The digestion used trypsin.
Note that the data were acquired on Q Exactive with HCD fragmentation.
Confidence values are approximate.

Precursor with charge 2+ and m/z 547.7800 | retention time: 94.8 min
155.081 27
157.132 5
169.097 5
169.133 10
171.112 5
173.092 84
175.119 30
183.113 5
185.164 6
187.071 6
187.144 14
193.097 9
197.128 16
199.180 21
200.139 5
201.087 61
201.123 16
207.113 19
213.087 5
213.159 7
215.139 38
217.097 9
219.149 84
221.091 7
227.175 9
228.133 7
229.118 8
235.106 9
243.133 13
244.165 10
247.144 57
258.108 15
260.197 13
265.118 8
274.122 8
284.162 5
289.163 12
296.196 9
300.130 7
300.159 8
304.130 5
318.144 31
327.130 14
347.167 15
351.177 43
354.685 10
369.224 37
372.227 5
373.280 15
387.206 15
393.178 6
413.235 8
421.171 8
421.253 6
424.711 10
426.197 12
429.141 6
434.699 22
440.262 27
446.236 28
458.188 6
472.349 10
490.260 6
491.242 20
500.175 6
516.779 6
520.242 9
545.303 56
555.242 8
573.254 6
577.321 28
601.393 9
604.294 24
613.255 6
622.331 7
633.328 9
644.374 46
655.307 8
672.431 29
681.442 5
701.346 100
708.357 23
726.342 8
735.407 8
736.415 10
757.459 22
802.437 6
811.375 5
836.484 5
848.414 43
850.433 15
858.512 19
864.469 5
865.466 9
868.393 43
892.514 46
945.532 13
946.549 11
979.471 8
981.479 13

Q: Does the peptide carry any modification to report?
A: Yes, the peptide bears carbamidomethylation on C3.

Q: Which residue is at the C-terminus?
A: It is arginine (R).

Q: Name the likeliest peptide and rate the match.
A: ILC[+57.0215]MHAPPR
Assignment confidence: strong, 90%

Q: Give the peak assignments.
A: 175.119 y(1) +R | 369.224 y(3) +PP | 440.262 y(4) +A | 577.321 y(5) +H | 289.163 y(5) 2+ | 708.357 y(6) +M | 354.685 y(6) 2+ | 868.393 y(7) +C[+57.0215] | 434.699 y(7) 2+ | 981.479 y(8) +L | 491.242 y(8) 2+ | 227.175 b(2) +IL | 387.206 b(3) +C[+57.0215] | 655.307 b(5) +MH | 726.342 b(6) +A | 199.180 a(2)

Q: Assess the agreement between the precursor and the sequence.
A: Error in ppm: -6.4 (calculated m/z 547.7835).

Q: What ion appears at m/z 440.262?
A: The peak at m/z 440.262 belongs to y(4), i.e. the last 4 residues (APPR), charge 1+.

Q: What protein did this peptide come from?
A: Uncharacterized protein aq_1791 (aq_1791, O67660), residues 36 to 44.

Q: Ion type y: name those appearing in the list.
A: y1, y3, y4, y5, y6, y7 and y8.